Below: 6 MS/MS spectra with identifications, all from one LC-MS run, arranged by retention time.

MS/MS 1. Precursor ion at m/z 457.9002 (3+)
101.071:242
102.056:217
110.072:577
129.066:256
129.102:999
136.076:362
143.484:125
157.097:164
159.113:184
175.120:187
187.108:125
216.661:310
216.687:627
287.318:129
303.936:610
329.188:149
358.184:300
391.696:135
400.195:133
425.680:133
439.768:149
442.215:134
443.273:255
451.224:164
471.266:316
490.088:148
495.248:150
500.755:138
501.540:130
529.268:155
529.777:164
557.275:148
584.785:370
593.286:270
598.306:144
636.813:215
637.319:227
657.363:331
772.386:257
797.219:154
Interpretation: VSQGVEDGPEAKR - very strong, 99%
Chemical formula: C56H94N18O22 | Intensity explained: 34% | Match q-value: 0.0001 | Order not fixed by the main ion series: G8-K12
Interpreted peaks: 101.071 imm(Q); 102.056 imm(E); 159.113 a2; 175.120 y1; 187.108 b2; 329.188 y6^2+; 442.215 y8-18^2+; 451.224 y8^2+; 500.755 y9^2+; 529.268 y10^2+; 584.785 y11-17^2+; 593.286 y11^2+; 636.813 y12^2+; 637.319 y12^2+ isotope; 657.363 y6; 772.386 y7

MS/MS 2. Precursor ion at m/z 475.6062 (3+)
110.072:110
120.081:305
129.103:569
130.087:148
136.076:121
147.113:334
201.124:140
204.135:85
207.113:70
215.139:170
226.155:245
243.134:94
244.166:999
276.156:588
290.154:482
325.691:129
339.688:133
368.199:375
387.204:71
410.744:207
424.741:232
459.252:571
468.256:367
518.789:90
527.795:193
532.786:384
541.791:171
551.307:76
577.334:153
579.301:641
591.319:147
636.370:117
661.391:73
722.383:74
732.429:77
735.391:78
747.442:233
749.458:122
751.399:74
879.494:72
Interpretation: KLTFSNFGNLRK - strong, 90%
Chemical formula: C65H105N19O17 | Intensity explained: 35% | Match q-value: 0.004 | Order not fixed by the main ion series: K1-T3, N6-R11
Interpreted peaks: 120.081 imm(F); 129.103 y1-18; 130.087 y1-17; 147.113 y1; 424.741 y7^2+; 459.252 y8-18^2+; 468.256 y8^2+; 532.786 y9-18^2+; 541.791 y9^2+; 577.334 b5

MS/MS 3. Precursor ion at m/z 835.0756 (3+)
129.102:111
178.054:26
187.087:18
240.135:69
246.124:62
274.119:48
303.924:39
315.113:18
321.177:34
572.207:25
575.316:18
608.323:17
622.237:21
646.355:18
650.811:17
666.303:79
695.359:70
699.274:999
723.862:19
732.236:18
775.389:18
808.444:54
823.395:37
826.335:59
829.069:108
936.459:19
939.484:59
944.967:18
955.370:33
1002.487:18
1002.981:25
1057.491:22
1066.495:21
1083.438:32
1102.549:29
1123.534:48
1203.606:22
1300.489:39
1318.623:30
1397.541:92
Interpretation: EKNQDQSNLKDTYMLSSTVSSK - very strong, 99%
Chemical formula: C103H171N29O41S | Intensity explained: 31% | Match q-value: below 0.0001 | Order not fixed by the main ion series: E1-K2, N3-Q4, Q6-L9, S17-V19, S20-K22
Interpreted peaks: 129.102 y1-18; 240.135 b2-18; 321.177 y3; 608.323 y6; 650.811 b11^2+; 695.359 y7; 723.862 y13^2+; 808.444 y8; 829.069 p-18^3+; 936.459 y17-17^2+; 939.484 y9; 944.967 y17^2+; 1002.487 y18^2+; 1002.981 y18^2+ isotope; 1057.491 b9; 1102.549 y10; 1123.534 y20^2+; 1318.623 y12
Probable co-eluting peptide: SWPGC[Carbamidomethyl]QEC[Carbamidomethyl]PAC[Carbamidomethyl]YR (2+, m/z 835.83): 274.119 b2; 666.303 y5; 826.335 y6; 1083.438 y8; 1300.489 y10; 1397.541 y11

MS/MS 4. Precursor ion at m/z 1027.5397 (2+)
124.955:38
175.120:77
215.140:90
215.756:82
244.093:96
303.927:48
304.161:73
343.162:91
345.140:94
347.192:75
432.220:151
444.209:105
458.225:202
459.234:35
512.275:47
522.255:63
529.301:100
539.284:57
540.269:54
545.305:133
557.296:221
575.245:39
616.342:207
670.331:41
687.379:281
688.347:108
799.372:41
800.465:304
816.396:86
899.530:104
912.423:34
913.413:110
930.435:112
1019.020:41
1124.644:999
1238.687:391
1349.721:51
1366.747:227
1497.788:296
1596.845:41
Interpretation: LTDQVMQNPQVLAALQER - very strong, 99%
Chemical formula: C87H148N26O29S | Intensity explained: 89% | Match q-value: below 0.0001 | Order not fixed by the main ion series: L1-T2, D3-Q4, P9-Q10
Interpreted peaks: 175.120 y1; 215.140 b2; 244.093 int. DQ; 304.161 y2; 343.162 int. DQV; 345.140 int. TDQ; 432.220 y3; 444.209 int. TDQV; 458.225 b4; 529.301 a5; 539.284 b5-18; 540.269 b5-17; 545.305 y4; 557.296 b5; 616.342 y5; 687.379 y6; 799.372 b7-17; 800.465 y7; 816.396 b7; 899.530 y8; 912.423 b8-18; 913.413 b8-17; 930.435 b8; 1019.020 p-17^2+; 1124.644 y10; 1238.687 y11; 1349.721 y12-17; 1366.747 y12; 1497.788 y13; 1596.845 y14

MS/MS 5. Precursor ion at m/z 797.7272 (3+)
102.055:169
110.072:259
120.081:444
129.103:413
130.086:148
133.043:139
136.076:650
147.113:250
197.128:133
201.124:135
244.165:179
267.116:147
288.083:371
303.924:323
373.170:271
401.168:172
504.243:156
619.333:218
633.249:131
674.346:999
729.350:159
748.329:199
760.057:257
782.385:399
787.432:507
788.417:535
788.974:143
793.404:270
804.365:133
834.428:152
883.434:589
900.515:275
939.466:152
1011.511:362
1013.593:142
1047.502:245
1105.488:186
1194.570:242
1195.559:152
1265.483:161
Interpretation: YMFQKDEYC[Carbamidomethyl]ILILGLDNAGK - strong, 90%
Chemical formula: C108H167N25O32S2 | Intensity explained: 46% | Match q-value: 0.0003 | Order not fixed by the main ion series: Y1-C9, G14-L15, D16-G19
Interpreted peaks: 102.055 imm(E); 120.081 imm(F); 129.103 y1-18; 130.086 y1-17; 133.043 imm(C(cam)); 136.076 imm(Y); 147.113 y1; 267.116 a2; 373.170 int. KDE; 504.243 y5; 633.249 b9^2+; 674.346 y7; 787.432 y8; 900.515 y9; 1013.593 y10; 1265.483 b9

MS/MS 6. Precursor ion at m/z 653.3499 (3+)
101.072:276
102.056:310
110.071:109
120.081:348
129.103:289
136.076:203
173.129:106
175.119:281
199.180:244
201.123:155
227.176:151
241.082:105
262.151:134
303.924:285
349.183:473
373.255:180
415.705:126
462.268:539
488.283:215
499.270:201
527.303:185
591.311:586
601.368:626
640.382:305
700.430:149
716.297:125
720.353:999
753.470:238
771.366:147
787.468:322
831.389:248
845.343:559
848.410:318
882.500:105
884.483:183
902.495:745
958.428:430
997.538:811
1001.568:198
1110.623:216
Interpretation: IIYHLIEDLQEELSSR - very strong, 99%
Chemical formula: C87H140N22O29 | Intensity explained: 59% | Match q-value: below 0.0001 | Order not fixed by the main ion series: Y3-H4, E7-D8
Interpreted peaks: 101.072 imm(Q); 102.056 imm(E); 110.071 imm(H); 136.076 imm(Y); 173.129 int. LS-28; 175.119 y1; 199.180 a2; 201.123 int. LS; 227.176 b2; 262.151 y2; 349.183 y3; 415.705 y7-18^2+; 462.268 y4; 499.270 b8^2+; 527.303 b4; 591.311 y5; 640.382 b5; 720.353 y6; 753.470 b6; 831.389 y7-17; 848.410 y7; 997.538 b8; 1110.623 b9
Probable co-eluting peptide: GHYTEGAELVDSVLDVVR (3+, m/z 653.67): 373.255 y3; 488.283 y4; 601.368 y5; 716.297 b7; 787.468 y7; 845.343 b8; 902.495 y8; 958.428 b9; 1001.568 y9

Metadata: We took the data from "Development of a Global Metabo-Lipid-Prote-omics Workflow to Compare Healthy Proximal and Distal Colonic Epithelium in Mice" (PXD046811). Organism of origin: Mus musculus. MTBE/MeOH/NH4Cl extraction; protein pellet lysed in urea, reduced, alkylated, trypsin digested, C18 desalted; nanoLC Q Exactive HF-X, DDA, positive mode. Experimental condition: genotype: wild type; health: healthy. Proteolytic enzyme: trypsin. Run on Q Exactive HF-X, fragmented with HCD.